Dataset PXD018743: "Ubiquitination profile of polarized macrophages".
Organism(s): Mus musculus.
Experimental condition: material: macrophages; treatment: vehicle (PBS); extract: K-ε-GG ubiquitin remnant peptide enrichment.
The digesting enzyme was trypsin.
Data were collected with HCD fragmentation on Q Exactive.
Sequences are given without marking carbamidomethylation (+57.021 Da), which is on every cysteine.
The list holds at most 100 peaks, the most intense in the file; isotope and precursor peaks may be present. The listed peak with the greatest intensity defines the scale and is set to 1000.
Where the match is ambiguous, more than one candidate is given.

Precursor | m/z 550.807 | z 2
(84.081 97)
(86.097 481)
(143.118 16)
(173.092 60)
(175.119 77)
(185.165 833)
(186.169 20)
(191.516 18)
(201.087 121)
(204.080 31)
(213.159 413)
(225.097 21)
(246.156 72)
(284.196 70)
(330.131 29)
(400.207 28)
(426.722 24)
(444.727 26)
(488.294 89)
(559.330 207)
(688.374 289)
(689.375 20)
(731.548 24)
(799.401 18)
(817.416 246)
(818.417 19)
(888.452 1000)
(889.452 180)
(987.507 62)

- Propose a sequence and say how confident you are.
  LVAEEAK[+114.0429]AR, 99%

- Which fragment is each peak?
  888.45 → y7+
185.17 → a2+
86.10 → L/I immonium
213.16 → b2+
688.37 → y5+
817.42 → y6+
559.33 → y4+
889.45 → y7+ 13C
201.09 → AE internal
488.29 → y3+
175.12 → y1+
246.16 → y2+
284.20 → b3+
173.09 → AE-CO internal
330.13 → AEE internal
400.21 → y6-H2O++
444.73 → y7++
186.17 → a2+ 13C
689.38 → y5+ 13C
818.42 → y6+ 13C
799.40 → y6-H2O+

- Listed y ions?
  y1, y2, y3, y4, y5, y6 and y7.